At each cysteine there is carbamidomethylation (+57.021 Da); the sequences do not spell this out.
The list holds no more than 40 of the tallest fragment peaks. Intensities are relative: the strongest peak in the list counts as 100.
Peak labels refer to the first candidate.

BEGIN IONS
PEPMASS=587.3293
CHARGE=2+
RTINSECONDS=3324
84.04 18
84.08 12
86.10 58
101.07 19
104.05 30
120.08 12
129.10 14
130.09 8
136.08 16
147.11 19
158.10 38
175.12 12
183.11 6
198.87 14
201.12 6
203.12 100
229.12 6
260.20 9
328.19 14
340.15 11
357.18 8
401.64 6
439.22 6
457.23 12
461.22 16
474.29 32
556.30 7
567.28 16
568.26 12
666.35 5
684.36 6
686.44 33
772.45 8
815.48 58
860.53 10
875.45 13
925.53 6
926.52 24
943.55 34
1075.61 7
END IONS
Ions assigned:
* 147.11 = y1 +K
* 260.20 = y2 +I
* 474.29 = y4 +DV
* 686.44 = y6 +VI
* 815.48 = y7 +E
* 943.55 = y8 +Q
* 129.10 = y1-H2O
* 130.09 = y1-NH3
* 925.53 = y8-H2O
* 926.52 = y8-NH3
* 203.12 = a2
* 201.12 = EV-CO internal
* 229.12 = EV internal
* 328.19 = VID internal
* 357.18 = VQE internal
* 457.23 = EVID internal
* 84.04 = Imm-E-H2O
* 84.08 = Imm-K-NH3
* 86.10 = Imm-L/I
* 101.07 = Imm-Q
* 104.05 = Imm-M
Proposed peptide: MVQEVIDVIK
Probability correct: 0.99
Alternative assignments: none found
PTMs: none; Theoretical neutral mass: 1172.6475 Da; Error: -2.9 ppm; Explained intensity: 70%; Cleavages seen: 6 of 9; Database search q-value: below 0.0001; Protein: guanylate kinase (A0A3Q0KMR2); Residues: 182-191; Protein's organism: Schistosoma mansoni; Residues whose order the peaks leave open: M1-V2, V5-I6, D7-V8

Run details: The sample is from Schistosoma mansoni. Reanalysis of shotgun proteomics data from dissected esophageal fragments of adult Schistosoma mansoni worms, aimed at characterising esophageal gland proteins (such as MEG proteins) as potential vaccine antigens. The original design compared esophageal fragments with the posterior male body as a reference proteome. Experimental condition: material: esophageal fragment of adult worm; time: adult, 45 days after mouse infection. The proteins had been digested by trypsin. The instrument used was Q Exactive HF.